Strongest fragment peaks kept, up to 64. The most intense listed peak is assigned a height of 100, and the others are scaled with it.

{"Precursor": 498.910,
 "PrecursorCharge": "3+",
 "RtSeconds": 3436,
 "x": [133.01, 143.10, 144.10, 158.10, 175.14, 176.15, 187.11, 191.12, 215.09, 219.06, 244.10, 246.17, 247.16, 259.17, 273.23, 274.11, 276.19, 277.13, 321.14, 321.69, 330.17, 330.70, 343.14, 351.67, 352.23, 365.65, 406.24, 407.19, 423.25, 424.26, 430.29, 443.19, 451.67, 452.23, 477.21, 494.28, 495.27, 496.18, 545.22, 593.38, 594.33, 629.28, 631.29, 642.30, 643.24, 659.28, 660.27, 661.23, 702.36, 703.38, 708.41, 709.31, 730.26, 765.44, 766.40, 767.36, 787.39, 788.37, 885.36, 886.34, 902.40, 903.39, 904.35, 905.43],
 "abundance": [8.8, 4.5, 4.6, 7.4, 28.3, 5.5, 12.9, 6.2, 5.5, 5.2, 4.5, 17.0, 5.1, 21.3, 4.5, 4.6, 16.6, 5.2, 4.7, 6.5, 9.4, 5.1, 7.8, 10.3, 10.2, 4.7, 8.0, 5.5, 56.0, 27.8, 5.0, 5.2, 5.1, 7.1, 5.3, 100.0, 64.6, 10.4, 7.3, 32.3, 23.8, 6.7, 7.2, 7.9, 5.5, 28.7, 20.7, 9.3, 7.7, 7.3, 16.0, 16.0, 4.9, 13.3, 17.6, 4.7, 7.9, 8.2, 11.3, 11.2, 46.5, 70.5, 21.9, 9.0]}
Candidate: C[Carbamidomethyl]LRDNAGDVAFTR
Assignment confidence: firm
Mods: carbamidomethylation on C1
Molecular formula: C61H99N21O21S
Theoretical neutral mass: 1493.7045 Da
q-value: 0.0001
Protein's organism: Mus musculus
Ions assigned:
133.01: a1
158.10: y1-NH3
175.14: y1
246.17: a2
259.17: y2-NH3
273.23: b4++
274.11: b2
276.19: y2
330.17: b5++
365.65: b6++
406.24: y3-NH3
423.25: y3
430.29: b3
451.67: b8++
494.28: y4
545.22: b4
593.38: y5
631.29: a5
642.30: b5-NH3
659.28: b5
708.41: y6
730.26: b6
765.44: y7
787.39: b7
885.36: b8-NH3
902.40: b8

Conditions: Organism(s): Mus musculus. Proteins were digested with trypsin. Fragment m/z values are accurate only to about 0.5.